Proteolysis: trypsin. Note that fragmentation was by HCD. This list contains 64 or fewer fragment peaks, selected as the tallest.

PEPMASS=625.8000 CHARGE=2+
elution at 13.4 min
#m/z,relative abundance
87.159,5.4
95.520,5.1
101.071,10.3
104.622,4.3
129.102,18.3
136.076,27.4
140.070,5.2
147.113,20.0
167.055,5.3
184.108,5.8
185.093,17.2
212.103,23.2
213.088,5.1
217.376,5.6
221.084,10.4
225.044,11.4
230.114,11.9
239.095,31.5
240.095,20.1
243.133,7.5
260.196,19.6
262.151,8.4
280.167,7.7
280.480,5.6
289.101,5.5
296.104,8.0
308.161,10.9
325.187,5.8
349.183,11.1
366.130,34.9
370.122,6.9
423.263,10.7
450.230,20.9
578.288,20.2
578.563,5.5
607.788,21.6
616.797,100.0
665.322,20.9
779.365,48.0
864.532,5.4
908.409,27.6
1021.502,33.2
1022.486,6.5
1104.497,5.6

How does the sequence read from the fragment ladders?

For the precursor at m/z 625.8000 in charge state 2+, the neutral mass is 1249.585 Da.

Here is the y series, read from the C-terminus and starting from water plus a proton (19.018):
y2 262.151: +243.133 = possibly D + K, or R + S (order not shown)
y3 349.183: +87.032 = S
y4 450.230: +101.047 = T
y5 578.288: +128.058 = Q
y6 665.322: +87.034 = S
y7 779.365: +114.043 = N
y8 908.409: +129.044 = E
y9 1021.502: +113.093 = L/I
Last y -> MH+ (whole peptide): 229.09 = possibly Q + T (order not shown)

Result: [gap 229.09]LENSQTS[gap 243.133], incomplete where a mass is shown. Read L as L or I.

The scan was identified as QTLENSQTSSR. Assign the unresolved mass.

229.09: QT, 229.106 by calculation
243.133: SR, 243.133 by calculation
The peptide's calculated mass is 1249.590 Da.

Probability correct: 99%
Peak annotations: 101.071 is a1, 212.103 is b2-H2O, 213.088 is b2-NH3, 230.114 is b2, 243.133 is internal LE, 262.151 is y2, 325.187 is b3-H2O, 349.183 is y3, 450.230 is y4, 578.288 is y5, 616.797 is precursor-H2O^2+, 665.322 is y6, 779.365 is y7, 908.409 is y8, 1021.502 is y9